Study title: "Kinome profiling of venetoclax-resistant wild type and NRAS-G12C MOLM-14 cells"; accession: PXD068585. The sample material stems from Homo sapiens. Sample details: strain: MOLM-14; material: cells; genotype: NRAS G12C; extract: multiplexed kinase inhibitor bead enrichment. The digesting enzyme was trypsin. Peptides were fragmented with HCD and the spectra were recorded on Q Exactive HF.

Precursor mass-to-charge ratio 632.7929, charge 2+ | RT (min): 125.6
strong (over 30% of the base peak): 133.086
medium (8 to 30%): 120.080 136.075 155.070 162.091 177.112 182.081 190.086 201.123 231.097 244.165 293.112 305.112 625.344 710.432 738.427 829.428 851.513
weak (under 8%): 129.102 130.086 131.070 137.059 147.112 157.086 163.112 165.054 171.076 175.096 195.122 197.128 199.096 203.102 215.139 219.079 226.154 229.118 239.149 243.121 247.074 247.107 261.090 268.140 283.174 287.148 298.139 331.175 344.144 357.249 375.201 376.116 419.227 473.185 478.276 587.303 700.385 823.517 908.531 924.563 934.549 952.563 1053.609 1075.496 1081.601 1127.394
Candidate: (ac)-FDMELDDLPK - 90%
Chemical formula: C56H85N11O20S | Intensity explained: 24% | Bond coverage: 8 of 9 | Protein: Mitogen-activated protein kinase 1 (MAPK1, P28482) | Protein positions: 331-340 | Taxon: Homo sapiens | Observed mass: 1263.571 Da
Ion assignments: immonium F = 120.080 | y1-H2O+ = 129.102 | y1-NH3+ = 130.086 | y1+ = 147.112 | a1+ = 162.091 | b1+ = 190.086 | y2-H2O+ = 226.154 | y2+ = 244.165 | b2+ = 305.112 | internal-LDD = 344.144 | y3+ = 357.249 | internal-DME = 376.116 | internal-ELDD = 473.185 | y5+ = 587.303 | y6+ = 700.385 | y7+ = 829.428 | y9+ = 1075.496